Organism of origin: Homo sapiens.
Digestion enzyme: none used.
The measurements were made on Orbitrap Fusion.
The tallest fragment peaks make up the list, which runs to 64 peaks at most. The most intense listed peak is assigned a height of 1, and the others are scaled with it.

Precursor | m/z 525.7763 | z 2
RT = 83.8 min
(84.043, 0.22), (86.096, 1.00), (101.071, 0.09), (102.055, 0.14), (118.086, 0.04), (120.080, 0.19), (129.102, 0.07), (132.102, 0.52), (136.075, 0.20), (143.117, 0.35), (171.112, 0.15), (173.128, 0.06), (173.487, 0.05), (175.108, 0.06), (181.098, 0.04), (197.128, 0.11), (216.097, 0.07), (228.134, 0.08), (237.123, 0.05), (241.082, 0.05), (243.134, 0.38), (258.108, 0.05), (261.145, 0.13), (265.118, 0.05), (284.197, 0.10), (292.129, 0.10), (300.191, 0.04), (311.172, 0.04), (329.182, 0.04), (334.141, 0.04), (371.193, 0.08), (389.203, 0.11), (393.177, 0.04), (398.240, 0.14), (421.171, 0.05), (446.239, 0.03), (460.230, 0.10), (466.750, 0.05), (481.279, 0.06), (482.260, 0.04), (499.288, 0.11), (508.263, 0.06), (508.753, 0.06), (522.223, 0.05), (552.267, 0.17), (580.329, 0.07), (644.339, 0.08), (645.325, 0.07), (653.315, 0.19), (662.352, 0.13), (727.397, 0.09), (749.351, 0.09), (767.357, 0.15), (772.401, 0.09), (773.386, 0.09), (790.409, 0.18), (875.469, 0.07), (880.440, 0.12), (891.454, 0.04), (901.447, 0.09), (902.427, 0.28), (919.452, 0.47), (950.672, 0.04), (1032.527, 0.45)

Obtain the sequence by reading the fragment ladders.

The precursor sits at m/z 525.7763 with charge 2+, so the neutral mass is 1049.538 Da.

y ions, from the C-terminus, starting at water plus a proton (19.018):
y1 132.102: +113.084 = L/I
y2 261.145: +129.043 = E
y3 389.203: +128.058 = Q
y4 552.267: +163.064 = Y
y5 653.315: +101.048 = T
y6 767.357: +114.042 = N
y7 880.440: +113.083 = L/I
MH+ minus the last y ion: 170.11 = a mass that would fit A + V, or G + L/I

Reading from the N-terminal end, the b series starts at a proton (1.007):
b2 171.112: +170.105 = a mass that would fit A + V, or G + L/I
b3 284.197: +113.085 = L/I
b4 398.240: +114.043 = N
b5 499.288: +101.048 = T
b6 662.352: +163.064 = Y
b7 790.409: +128.057 = Q
b8 919.452: +129.043 = E
From the last b ion up to MH+ less water: 113.08 = L/I

That gives (170.105 Da)LNTYQEL; these steps do not settle the rest. Mass does not tell L from I, so L stands for either.

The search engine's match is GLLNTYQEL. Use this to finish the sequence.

170.105 = GL (calculated 170.106)
Total: 1049.539 Da calculated, 1049.538 Da from the precursor.

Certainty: 0.99
What each peak is: immonium E-18 (84.043), immonium L/I (86.096), immonium Q (101.071), immonium E (102.055), y1 (132.102), immonium Y (136.075), a2 (143.117), b2 (171.112), NT internal (216.097), LN internal (228.134), TY-28 internal (237.123), y2-18 (243.134), QE internal (258.108), y2 (261.145), TY internal (265.118), b3 (284.197), YQ internal (292.129), LNT-18 internal (311.172), LNT internal (329.182), y3-18 (371.193), y3 (389.203), TYQ internal (393.177), b4 (398.240), YQE internal (421.171), b5-18 (481.279), b5-17 (482.260), b5 (499.288), TYQE internal (522.223), y4 (552.267), b6-18 (644.339), b6-17 (645.325), y5 (653.315), b6 (662.352), y6-18 (749.351), y6 (767.357), b7-18 (772.401), b7-17 (773.386), b7 (790.409), y7 (880.440), a8 (891.454), b8-18 (901.447), b8-17 (902.427), b8 (919.452)